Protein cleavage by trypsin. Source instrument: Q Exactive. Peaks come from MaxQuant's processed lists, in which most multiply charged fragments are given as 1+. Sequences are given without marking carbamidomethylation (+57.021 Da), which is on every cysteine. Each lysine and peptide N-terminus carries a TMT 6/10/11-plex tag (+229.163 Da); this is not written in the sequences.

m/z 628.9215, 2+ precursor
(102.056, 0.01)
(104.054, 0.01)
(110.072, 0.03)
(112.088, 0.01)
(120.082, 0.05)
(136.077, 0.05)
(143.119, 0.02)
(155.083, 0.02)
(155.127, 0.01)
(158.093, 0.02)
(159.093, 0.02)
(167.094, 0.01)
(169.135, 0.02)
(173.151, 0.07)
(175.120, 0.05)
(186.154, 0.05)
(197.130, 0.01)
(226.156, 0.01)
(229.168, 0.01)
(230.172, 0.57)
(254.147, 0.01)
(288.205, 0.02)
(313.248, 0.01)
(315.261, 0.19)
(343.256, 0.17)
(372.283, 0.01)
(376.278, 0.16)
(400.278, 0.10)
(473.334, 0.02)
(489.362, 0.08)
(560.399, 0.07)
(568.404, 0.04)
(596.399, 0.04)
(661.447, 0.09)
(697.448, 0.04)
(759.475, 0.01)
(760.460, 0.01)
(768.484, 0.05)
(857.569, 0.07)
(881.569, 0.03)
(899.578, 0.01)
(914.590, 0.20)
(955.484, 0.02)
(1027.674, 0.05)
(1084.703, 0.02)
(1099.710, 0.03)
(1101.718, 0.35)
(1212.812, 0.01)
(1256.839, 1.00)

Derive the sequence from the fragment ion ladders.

Precursor record: m/z 628.9215 | charge 2+ | neutral mass 1255.828 Da.

y ladder from the C-terminus, baseline water + proton = 19.018:
y1 376.278: +357.260 = K(+229.16)
y2 489.362: +113.084 = L/I
y3 560.399: +71.037 = A
y4 661.447: +101.048 = T
y6 857.569: +196.122 = a mass that would fit P + V
y7 914.590: +57.021 = G
The gap from the last y ion to the whole peptide (MH+) is 342.25, which corresponds to L/I with the terminal +229.16

From a start of one proton (1.007), the b ions read from the N-terminal end:
b1 343.256: +342.249 = L/I with the terminal +229.16
b2 400.278: +57.022 = G
b4 596.399: +196.121 = a mass that would fit P + V
b5 697.448: +101.049 = T
b6 768.484: +71.036 = A
b7 881.569: +113.085 = L/I
From: last b ion; to: whole peptide (MH+ - H2O); difference: 357.26 = K(+229.16)

So far the sequence reads LG[196.121 Da]TALK, with masses in place of the unread parts. L stands for leucine or isoleucine, which have the same mass.

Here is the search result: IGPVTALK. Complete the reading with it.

Gap 196.121 -> PV (196.121)
Calculated mass 1255.827 Da; observed 1255.828 Da.

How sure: 0.99
Annotation: y1 (376.278) | y2 (489.362) | y3 (560.399) | y4 (661.447) | y6 (857.569) | y7 (914.590) | b1 (343.256) | b2 (400.278) | b4 (596.399) | b5 (697.448) | b6 (768.484) | b7 (881.569) | a1 (315.261) | a2 (372.283) | a4 (568.404) | precursor (1256.839) | whole tag (230.172)